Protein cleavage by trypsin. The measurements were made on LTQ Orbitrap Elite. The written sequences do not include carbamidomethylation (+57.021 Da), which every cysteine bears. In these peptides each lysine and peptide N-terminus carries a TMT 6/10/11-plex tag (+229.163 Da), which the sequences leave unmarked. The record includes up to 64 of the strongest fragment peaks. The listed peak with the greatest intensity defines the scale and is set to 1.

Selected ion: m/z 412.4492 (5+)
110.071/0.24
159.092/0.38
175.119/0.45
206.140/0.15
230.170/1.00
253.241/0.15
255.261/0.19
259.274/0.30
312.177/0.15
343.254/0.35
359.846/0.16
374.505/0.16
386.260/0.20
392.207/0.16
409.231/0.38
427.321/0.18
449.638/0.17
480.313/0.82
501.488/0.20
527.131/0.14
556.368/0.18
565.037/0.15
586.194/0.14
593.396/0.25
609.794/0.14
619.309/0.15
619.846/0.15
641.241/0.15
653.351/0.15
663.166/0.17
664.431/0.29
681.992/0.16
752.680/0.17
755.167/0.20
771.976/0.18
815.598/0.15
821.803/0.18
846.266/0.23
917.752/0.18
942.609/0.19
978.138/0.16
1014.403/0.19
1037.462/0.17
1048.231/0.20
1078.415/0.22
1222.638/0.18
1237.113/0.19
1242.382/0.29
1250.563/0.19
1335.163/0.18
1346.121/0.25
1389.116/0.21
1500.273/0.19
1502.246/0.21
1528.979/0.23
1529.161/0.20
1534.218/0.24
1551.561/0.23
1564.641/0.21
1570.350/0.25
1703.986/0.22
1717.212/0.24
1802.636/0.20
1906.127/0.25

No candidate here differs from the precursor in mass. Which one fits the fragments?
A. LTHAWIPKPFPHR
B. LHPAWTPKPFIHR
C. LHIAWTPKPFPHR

C
Looking at matched b and y ions, we get 5 for A, 4 for B and 8 for C.

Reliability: very strong
Peak identities: [(175.12, "y1"), (312.18, "y2"), (409.23, "y3"), (653.35, "y5"), (343.25, "b1"), (480.31, "b2"), (593.40, "b3"), (664.43, "b4"), (392.21, "y3-NH3"), (556.37, "int(TPK)"), (110.07, "imm H"), (159.09, "imm W"), (230.17, "intact tag")]